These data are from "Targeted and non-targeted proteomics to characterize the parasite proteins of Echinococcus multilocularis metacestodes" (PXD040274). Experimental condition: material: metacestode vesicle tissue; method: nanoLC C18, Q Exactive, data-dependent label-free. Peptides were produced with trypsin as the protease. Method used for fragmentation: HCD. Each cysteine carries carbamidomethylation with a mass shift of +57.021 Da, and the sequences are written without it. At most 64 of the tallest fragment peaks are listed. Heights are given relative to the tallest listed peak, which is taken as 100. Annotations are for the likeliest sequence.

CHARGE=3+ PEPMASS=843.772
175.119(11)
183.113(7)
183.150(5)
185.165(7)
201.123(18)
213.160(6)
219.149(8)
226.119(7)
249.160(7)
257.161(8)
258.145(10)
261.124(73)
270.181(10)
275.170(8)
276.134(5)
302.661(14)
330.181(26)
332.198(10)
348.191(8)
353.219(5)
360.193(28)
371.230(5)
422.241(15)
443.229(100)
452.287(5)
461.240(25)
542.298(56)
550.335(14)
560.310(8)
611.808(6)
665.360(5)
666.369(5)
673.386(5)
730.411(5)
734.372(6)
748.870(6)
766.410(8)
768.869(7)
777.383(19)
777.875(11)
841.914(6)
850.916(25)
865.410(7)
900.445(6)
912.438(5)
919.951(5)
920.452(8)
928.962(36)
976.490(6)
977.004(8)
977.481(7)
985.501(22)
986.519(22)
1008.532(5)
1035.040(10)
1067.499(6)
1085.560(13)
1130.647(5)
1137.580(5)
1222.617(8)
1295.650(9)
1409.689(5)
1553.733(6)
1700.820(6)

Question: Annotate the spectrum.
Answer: 275.170 is y2 +QK | 422.241 is y3 +F | 550.335 is y4 +K | 665.360 is y5 +D | 766.410 is y6 +T | 1008.532 is y8 +NK | 1137.580 is y9 +E | 1295.650 is y11 +GT | 1409.689 is y12 +N | 748.870 is y13^2 +S | 1553.733 is y14 +G | 777.383 is y14^2 | 1700.820 is y15 +F | 850.916 is y15^2 | 900.445 is y16^2 +V | 928.962 is y17^2 +G | 985.501 is y18^2 +L | 1035.040 is y19^2 +V | 1085.560 is y20^2 +T | 261.124 is b2 +(ac)-AF | 360.193 is b3 +V | 461.240 is b4 +T | 560.310 is b5 +V | 673.386 is b6 +L | 730.411 is b7 +G | 257.161 is y2-H2O | 258.145 is y2-NH3 | 768.869 is y14-NH3^2 | 841.914 is y15-H2O^2 | 919.951 is y17-H2O^2 | 920.452 is y17-NH3^2 | 976.490 is y18-H2O^2 | 977.004 is y18-NH3^2 | 443.229 is b4-H2O | 542.298 is b5-H2O | 332.198 is a3 | 183.113 is int(VT-H2O) | 185.165 is int(VL-CO) | 201.123 is int(VT) | 213.160 is int(VL) | 270.181 is int(VLG) | 276.134 is int(FQ) | 330.181 is int(FVT-H2O) | 348.191 is int(FVT) | 371.230 is int(TVLG)

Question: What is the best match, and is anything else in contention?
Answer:
* (ac)-AFVTVLGVFGSNGTENKTDKFQK - confident, 99%